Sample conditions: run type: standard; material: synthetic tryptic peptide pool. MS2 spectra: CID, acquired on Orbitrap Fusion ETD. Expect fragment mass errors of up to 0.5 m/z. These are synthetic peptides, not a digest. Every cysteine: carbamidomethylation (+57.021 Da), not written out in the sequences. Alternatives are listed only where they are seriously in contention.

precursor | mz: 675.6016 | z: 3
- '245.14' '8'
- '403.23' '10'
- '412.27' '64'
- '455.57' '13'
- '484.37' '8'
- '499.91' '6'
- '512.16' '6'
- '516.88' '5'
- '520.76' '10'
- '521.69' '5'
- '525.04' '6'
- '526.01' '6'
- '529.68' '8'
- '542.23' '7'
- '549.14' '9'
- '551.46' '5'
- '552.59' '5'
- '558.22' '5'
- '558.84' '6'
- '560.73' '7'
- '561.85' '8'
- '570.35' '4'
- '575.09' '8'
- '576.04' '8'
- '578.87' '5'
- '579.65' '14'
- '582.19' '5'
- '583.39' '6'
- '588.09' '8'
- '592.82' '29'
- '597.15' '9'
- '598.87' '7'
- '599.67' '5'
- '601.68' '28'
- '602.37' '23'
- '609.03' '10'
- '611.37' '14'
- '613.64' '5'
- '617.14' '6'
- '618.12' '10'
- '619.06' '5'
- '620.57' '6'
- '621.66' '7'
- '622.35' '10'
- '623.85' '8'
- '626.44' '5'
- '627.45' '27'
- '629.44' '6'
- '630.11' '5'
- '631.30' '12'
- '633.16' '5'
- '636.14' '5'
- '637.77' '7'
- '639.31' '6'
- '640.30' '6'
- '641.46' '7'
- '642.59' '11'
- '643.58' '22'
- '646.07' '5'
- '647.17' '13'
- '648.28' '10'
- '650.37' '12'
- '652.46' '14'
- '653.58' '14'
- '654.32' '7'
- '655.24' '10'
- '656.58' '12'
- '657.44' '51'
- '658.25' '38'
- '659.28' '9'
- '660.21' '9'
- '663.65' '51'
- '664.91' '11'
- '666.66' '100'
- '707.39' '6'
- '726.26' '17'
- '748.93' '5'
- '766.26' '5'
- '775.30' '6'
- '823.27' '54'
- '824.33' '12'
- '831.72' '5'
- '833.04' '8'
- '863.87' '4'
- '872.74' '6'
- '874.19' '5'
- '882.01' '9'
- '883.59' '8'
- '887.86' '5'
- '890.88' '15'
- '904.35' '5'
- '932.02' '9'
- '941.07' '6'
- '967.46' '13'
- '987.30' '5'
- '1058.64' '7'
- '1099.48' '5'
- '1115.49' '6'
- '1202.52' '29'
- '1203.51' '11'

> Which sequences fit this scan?
GSDTDSEHSAAGSPPCHSPE (confidence 0.99)

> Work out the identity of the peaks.
245.14 = y2+; 412.27 = y7++; 520.76 = b11-H2O++; 529.68 = b11++; 558.22 = b12++; 592.82 = b13-H2O++; 598.87 = y12++; 601.68 = b13++; 650.37 = b14++; 726.26 = y6+; 775.30 = y15++; 823.27 = y7+; 824.33 = y7+ M+1; 833.04 = y16++; 882.01 = b18-H2O++; 883.59 = y17++; 890.88 = b18++; 932.02 = y18-H2O++; 941.07 = y18++; 967.46 = y9+; 987.30 = b10+; 1115.49 = b12+; 1202.52 = b13+; 1203.51 = b13+ M+1

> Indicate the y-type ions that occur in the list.
y2, y6, y7, y9, y12, y15, y16, y17 and y18.